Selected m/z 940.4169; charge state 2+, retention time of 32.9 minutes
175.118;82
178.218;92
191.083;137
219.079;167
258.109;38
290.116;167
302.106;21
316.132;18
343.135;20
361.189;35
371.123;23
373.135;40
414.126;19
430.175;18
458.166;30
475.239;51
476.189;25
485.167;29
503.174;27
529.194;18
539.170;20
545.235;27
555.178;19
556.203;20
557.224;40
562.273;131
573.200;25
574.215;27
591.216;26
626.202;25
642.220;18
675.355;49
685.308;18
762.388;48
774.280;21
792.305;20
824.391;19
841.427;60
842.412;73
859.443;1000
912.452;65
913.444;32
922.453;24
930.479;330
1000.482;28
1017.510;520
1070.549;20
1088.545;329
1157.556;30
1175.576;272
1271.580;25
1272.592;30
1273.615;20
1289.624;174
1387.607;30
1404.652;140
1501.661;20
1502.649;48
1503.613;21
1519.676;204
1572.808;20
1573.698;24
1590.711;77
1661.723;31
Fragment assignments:
y1 175.118
a2 191.083
b2 219.079
AAD internal 258.109
b3 290.116
AADD internal 373.135
b5-H2O 458.166
y3 475.239
y4 562.273
b6-H2O 573.200
y5 675.355
y6 762.388
b8-H2O 774.280
y7-H2O 841.427
y7-NH3 842.412
y7 859.443
y8-NH3 913.444
y8 930.479
y9-NH3 1000.482
y9 1017.510
y10 1088.545
y11-H2O 1157.556
y11 1175.576
y12-NH3 1272.592
y12 1289.624
y13 1404.652
y14-H2O 1501.661
y14-NH3 1502.649
y14 1519.676
y15-NH3 1573.698
y15 1590.711
Peptide: SMAADDNSASAPSLSNWR
Conf.: very strong, 99%
Molecular formula: C76H118N24O30S | Error: +1.4 ppm | Explained intensity: 83% | Bonds covered: 15 of 17 | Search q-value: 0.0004 | Protein: Uncharacterized protein (I4F81_001363, A0ACC3BMM8)

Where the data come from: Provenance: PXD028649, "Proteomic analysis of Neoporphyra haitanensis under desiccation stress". Sample source (organism): Pyropia haitanensis. Protease: trypsin. Mass spectrometer: Orbitrap Fusion Lumos. Fragmentation method: HCD.